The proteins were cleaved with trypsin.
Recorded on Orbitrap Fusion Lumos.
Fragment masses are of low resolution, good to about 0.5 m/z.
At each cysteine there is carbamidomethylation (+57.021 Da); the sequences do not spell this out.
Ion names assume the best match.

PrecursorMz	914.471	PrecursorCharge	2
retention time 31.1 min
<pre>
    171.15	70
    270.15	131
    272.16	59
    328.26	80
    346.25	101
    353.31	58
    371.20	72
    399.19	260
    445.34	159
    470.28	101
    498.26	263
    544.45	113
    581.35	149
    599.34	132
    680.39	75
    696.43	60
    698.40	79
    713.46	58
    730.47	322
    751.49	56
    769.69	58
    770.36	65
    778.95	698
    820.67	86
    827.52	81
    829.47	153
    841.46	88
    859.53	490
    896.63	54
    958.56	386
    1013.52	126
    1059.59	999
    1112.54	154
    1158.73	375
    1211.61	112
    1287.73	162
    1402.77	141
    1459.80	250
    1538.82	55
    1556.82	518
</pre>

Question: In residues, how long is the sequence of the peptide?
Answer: Peptide length = 18 residues.

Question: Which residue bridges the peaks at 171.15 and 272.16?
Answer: The interval measures 101.01 and matches threonine (T), residue mass 101.05.

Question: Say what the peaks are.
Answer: 346.25 y(3) +QAK, 445.34 y(4) +V, 544.45 y(5) +V, 730.47 y(7) +GE, 859.53 y(8) +E, 958.56 y(9) +V, 1059.59 y(10) +T, 1158.73 y(11) +V, 1287.73 y(12) +E, 1402.77 y(13) +D, 1459.80 y(14) +G, 1556.82 y(15) +P, 778.95 y(15)^2, 829.47 y(16)^2 +T, 171.15 b(2) +GL, 272.16 b(3) +T, 328.26 y(3)-18, 713.46 y(7)-17, 841.46 y(8)-18, 1538.82 y(15)-18, 820.67 y(16)-18^2, 751.49 b(8)-18

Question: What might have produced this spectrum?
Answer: GLTPGDEVTVEGEVVQAK 99%

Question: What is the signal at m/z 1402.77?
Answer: For m/z 1402.77, the assignment is y(13): the last 13 residues (DEVTVEGEVVQAK), charge 1+.

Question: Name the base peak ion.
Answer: At m/z 1059.59 the ion is y(10), which denotes the last 10 residues (TVEGEVVQAK), charge 1+.